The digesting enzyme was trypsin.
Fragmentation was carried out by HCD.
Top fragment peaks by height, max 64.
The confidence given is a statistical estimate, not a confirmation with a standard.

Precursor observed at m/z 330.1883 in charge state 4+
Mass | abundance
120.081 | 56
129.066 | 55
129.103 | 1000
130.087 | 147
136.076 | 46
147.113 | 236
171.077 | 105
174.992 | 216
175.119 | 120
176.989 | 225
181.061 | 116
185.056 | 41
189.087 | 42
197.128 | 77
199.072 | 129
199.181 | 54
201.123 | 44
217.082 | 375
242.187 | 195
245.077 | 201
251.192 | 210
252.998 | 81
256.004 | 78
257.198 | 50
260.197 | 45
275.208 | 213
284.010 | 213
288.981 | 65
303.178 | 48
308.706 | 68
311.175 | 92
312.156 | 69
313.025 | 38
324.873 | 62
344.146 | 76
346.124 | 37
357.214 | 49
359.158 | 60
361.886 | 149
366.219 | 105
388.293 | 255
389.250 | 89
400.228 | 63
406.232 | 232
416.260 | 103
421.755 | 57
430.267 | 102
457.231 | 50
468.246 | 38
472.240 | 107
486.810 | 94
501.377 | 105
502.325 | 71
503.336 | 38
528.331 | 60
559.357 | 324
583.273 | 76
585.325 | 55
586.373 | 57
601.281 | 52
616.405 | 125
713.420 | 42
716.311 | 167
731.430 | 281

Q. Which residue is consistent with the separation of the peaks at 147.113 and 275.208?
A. The residue matching the gap of 128.095 is lysine (K), residue mass 128.095.

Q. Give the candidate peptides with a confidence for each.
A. TDELKN(deam)DLLKK
Posterior probability: 99%

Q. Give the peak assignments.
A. 129.103 (y_1-H2O), 130.087 (y_1-NH3), 147.113 (y_1), 189.087 (a_2), 199.072 (b_2-H2O), 217.082 (b_2), 251.192 (y_4++), 257.198 (y_2-H2O), 275.208 (y_2), 308.706 (y_5++), 324.873 (y_8+++), 344.146 (internal N(deam)DL), 346.124 (b_3), 357.214 (y_6-H2O++), 359.158 (internal KN(deam)D), 366.219 (y_6++), 388.293 (y_3), 406.232 (y_10+++), 421.755 (y_7-NH3++), 430.267 (y_7++), 457.231 (internal N(deam)DLL), 472.240 (internal LKN(deam)D), 486.810 (y_8++), 501.377 (y_4), 616.405 (y_5), 713.420 (y_6-H2O), 731.430 (y_6)

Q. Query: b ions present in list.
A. b2 and b3.

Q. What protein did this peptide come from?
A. AMSH-like protease (STAMBPL1, Q96FJ0), residues 118 to 128.